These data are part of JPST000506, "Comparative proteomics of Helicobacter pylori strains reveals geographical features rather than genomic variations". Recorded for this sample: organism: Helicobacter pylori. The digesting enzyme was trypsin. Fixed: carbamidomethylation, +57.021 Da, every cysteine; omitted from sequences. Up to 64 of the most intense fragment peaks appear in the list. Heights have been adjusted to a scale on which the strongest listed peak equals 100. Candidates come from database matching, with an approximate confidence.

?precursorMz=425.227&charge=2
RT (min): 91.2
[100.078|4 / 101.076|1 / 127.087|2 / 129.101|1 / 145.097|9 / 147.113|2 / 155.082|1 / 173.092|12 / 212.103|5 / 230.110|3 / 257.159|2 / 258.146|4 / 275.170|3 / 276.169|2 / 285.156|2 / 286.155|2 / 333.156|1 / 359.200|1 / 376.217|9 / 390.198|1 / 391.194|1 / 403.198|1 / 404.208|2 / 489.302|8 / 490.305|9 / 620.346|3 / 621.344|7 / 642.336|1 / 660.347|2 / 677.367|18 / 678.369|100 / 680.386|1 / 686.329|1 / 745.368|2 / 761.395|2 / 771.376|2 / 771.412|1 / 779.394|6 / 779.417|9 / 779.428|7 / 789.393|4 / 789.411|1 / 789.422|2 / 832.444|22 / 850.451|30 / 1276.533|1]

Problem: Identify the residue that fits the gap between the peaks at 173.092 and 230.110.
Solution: The spacing of 57.018 matches glycine (G), whose residue mass is 57.021.

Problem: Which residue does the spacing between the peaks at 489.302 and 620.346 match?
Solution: Spacing 131.044 -> methionine (M), residue mass 131.040.

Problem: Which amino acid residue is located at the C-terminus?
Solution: Lysine, symbol K.

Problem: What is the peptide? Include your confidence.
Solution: ATGMLTQK (prob. 99%)

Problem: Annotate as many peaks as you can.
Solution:
129.10	y1-H2O+
145.10	a2+
147.11	y1+
155.08	b2-H2O+
173.09	b2+
212.10	b3-H2O+
230.11	b3+
257.16	y2-H2O+
258.15	y2-NH3+
275.17	y2+
376.22	y3+
403.20	int(TGML)
489.30	y4+
620.35	y5+
660.35	y6-NH3+
677.37	y6+
686.33	b7-NH3+
761.40	y7-NH3+